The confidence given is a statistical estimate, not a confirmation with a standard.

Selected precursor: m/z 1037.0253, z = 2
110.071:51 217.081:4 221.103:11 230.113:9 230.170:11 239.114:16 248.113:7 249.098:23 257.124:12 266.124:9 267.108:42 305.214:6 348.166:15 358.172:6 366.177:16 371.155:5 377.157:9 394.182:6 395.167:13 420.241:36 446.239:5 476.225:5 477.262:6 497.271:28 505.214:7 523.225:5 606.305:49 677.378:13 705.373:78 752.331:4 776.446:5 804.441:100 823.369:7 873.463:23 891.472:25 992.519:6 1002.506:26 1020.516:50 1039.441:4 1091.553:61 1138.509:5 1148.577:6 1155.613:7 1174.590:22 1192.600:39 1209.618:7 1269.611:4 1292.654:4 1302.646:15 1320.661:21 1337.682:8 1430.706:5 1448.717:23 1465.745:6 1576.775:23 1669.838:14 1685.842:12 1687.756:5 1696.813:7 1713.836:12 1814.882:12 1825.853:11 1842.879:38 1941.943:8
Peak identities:
mz,ion
497.271,y4+
1269.611,y11+
420.241,b1+ +(tmtpro)-D
477.262,b2+ +G
606.305,b3+ +E
705.373,b4+ +V
804.441,b5+ +V
891.472,b6+ +S
1020.516,b7+ +E
1091.553,b8+ +A
1192.600,b9+ +T
1320.661,b10+ +Q
1448.717,b11+ +Q
1576.775,b12+ +Q
1713.836,b13+ +H
1842.879,b14+ +E
1941.943,b15+ +V
873.463,b6-H2O+
1002.506,b7-H2O+
1174.590,b9-H2O+
1302.646,b10-H2O+
1430.706,b11-H2O+
1696.813,b13-NH3+
1825.853,b14-NH3+
677.378,a4+
776.446,a5+
992.519,a7+
1685.842,a13+
1814.882,a14+
217.081,int. SE
230.113,int. TQ
239.114,int. HE-CO
249.098,int. HE-H2O
257.124,int. QQ
266.124,int. QH
267.108,int. HE
348.166,int. HEV-H2O
358.172,int. TQQ
366.177,int. HEV
377.157,int. QHE-H2O
394.182,int. QQH
395.167,int. QHE
523.225,int. QQHE
110.071,imm. H
305.214,cleaved tag
What it could be:
1. (tmtpro)-DGEVVSEATQQQHEVL - 99%
PTMs: a TMTpro tag on the N-terminus | Molecular formula: C81[13C]7H142N22[15N]2O33 | Calculated mass: 2072.0347 Da | Mass error: +0.7 ppm | Intensity explained: 89% | Bonds covered: 15 of 15 | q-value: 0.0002 | From protein: Desmin (Des, P31001) | Stretches of unproven order: none

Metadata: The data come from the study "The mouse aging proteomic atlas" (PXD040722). The sample comes from Mus musculus. Enzyme used for proteolysis: trypsin. Mass spectrometer: Orbitrap Fusion Lumos.